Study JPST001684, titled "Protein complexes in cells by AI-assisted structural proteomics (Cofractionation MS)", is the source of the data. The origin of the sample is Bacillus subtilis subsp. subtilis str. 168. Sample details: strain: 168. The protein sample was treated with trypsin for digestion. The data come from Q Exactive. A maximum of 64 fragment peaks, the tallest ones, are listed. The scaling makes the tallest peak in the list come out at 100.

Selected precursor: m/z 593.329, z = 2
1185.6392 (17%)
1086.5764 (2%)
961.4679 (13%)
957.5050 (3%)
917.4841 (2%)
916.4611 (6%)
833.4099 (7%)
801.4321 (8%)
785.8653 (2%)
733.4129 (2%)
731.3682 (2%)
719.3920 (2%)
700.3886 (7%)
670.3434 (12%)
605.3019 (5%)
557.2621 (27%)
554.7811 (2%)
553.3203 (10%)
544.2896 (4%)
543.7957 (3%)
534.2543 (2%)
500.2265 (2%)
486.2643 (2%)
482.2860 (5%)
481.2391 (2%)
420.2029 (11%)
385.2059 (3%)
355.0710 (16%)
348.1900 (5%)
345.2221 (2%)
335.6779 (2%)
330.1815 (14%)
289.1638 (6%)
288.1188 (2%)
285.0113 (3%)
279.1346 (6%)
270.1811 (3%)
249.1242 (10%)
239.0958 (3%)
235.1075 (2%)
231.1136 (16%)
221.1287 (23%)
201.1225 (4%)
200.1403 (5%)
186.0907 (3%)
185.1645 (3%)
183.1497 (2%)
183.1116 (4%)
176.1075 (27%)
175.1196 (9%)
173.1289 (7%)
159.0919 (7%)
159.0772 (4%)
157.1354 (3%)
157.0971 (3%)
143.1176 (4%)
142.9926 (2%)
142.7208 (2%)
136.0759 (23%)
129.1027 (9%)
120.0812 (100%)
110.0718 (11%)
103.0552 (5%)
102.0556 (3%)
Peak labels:
immonium H	110.0718
immonium F	120.0812
a2	129.1027
b2	157.0971
y1	175.1196
b3	270.1811
y3	345.2221
b4	385.2059
y4	482.2860
b5	486.2643
y10++	543.7957
y5	553.3203
y6	700.3886
y7	801.4321
y8	916.4611
y10	1086.5764
precursor	1185.6392
ID: VGLDTFAHVAR
Posterior probability: 90%
Elemental formula: C53H84N16O15; Calculated mass: 1184.6302 Da; Explained intensity: 39%; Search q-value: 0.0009; Taxon: Bacillus subtilis; Neutral mass: 1184.643 Da; Peptide ends: one end was not made by the enzyme